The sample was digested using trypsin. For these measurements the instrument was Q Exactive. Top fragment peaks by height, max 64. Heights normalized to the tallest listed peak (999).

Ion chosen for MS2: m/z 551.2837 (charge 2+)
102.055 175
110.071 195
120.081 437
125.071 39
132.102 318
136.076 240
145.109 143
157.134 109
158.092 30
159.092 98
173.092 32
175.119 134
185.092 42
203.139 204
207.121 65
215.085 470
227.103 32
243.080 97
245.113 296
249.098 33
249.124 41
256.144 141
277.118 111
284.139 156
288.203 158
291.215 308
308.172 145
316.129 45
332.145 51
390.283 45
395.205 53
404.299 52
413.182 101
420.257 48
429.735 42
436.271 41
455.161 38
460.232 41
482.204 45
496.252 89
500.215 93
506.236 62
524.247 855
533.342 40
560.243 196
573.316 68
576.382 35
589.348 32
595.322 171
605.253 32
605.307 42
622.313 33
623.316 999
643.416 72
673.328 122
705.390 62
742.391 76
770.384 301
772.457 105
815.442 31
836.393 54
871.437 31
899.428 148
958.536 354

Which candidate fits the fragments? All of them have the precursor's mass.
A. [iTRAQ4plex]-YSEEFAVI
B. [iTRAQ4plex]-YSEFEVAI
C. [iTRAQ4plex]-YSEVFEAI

Candidate C, [iTRAQ4plex]-YSEVFEAI. Per candidate, the matched b and y ions number 4 for A, 6 for B and 8 for C.

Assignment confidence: secure
Annotated peaks: 102.055 imm E; 120.081 imm F; 132.102 y1; 136.076 imm Y; 145.109 intact tag; 203.139 y2; 249.124 internal-FE-28; 277.118 internal-FE; 308.172 b1; 395.205 b2; 496.252 a3; 506.236 b3-18; 524.247 b3; 595.322 a4; 605.307 b4-18; 623.316 b4; 742.391 a5; 770.384 b5; 871.437 a6; 899.428 b6